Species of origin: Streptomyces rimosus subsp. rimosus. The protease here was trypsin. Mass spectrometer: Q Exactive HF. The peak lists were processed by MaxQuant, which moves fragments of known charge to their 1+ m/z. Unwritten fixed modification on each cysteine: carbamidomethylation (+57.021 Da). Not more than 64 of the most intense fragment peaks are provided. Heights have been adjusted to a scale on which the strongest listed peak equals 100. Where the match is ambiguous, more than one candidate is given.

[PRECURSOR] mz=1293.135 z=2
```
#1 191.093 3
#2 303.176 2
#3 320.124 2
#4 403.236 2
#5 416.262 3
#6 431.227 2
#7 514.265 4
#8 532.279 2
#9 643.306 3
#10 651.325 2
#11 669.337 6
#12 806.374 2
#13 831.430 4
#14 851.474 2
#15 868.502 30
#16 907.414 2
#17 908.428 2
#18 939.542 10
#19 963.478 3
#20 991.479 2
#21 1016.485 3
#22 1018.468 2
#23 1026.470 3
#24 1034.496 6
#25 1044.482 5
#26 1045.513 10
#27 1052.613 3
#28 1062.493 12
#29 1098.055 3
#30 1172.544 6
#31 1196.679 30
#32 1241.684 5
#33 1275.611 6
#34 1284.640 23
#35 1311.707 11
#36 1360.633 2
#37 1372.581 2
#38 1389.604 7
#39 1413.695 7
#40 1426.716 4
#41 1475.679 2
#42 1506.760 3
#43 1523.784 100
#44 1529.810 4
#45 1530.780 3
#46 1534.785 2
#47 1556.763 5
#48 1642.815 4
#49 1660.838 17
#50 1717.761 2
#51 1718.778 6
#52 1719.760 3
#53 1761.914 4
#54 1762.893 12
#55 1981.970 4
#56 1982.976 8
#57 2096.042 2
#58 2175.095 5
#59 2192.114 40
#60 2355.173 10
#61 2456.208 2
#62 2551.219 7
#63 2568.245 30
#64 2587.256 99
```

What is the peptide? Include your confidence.
ETYPLGYTHPDDGSLAPQQVIQR, 0.99

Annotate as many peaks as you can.
303.176: y2
416.262: y3
431.227: internal YPLG
532.279: internal PLGYT
643.306: b6-18
669.337: internal PLGYTH
806.374: b7-18
851.474: y7-17
868.502: y7
907.414: b8-18
939.542: y8
991.479: y18(2+)
1034.496: a9
1044.482: b9-18
1052.613: y9
1062.493: b9
1196.679: y11
1284.640: precursor-17(2+)
1311.707: y12
1389.604: b12
1426.716: y13
1506.760: y14-17
1523.784: y14
1642.815: y15-18
1660.838: y15
1717.761: b16
1761.914: y16
1981.970: y18
1982.976: y18+i
2175.095: y20-17
2192.114: y20
2355.173: y21
2456.208: y22

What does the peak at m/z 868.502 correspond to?
That peak, m/z 868.502, is y7: the last 7 residues (PQQVIQR), charge 1+.

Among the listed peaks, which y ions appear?
y2, y3, y7, y8, y9, y11, y12, y13, y14, y15, y16, y18, y20, y21 and y22.

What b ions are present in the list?
b9, b12 and b16.

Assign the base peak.
Peak at m/z 1523.784, assigned y14: the last 14 residues (PDDGSLAPQQVIQR), charge 1+.